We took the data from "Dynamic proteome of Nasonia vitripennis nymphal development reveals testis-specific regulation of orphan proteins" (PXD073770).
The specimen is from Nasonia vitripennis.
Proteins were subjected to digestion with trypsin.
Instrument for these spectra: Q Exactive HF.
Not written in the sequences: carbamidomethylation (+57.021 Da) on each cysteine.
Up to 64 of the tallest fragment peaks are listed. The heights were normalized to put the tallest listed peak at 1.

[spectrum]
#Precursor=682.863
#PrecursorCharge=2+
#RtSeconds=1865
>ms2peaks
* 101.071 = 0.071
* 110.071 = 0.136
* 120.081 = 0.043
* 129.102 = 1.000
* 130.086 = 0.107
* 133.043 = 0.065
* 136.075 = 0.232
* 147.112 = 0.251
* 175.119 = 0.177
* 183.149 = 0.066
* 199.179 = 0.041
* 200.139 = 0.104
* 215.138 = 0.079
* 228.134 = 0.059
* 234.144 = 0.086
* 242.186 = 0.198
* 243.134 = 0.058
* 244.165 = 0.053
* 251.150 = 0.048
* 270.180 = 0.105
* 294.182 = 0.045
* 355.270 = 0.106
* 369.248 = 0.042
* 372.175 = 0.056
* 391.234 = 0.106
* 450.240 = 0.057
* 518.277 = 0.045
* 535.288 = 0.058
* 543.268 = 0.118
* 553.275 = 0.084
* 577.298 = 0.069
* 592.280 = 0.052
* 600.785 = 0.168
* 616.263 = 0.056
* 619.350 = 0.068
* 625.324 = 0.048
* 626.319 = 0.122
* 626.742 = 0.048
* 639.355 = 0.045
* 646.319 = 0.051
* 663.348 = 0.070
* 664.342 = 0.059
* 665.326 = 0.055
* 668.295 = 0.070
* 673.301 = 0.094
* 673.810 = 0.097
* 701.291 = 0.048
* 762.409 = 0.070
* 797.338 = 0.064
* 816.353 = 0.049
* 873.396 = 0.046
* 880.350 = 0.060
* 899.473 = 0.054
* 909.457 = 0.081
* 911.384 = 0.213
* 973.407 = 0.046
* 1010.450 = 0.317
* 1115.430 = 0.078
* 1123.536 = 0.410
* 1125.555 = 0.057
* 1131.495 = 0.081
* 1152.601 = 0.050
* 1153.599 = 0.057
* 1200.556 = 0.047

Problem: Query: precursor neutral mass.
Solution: The value is 1363.711 Da, the product of (m/z − 1.00728) and 2.

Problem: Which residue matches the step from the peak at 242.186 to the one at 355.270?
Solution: The gap equals 113.084 and corresponds to leucine or isoleucine (L/I), which has a residue mass of 113.084.

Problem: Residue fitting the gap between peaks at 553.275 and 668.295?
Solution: Observed difference: 115.020. Matching residue: aspartate (D). Residue mass: 115.027.

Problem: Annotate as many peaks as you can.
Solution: {"y1 +R": 175.119, "y4 +YNT": 553.275, "y5 +D": 668.295, "y6 +E": 797.338, "y7 +N": 911.384, "y8 +V": 1010.450, "y9 +I": 1123.536, "y10 2+ +K": 626.319, "b2 +IK": 242.186, "b3 +I": 355.270, "immonium Y": 136.075}

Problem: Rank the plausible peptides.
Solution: IKIVNEDYNTR
Probability: 99%
Lower-ranked matches: none found

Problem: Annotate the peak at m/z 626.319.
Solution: m/z 626.319 is due to y10 2+, that is, the last 10 residues (KIVNEDYNTR), charge 2+.

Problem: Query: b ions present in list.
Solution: b2 and b3.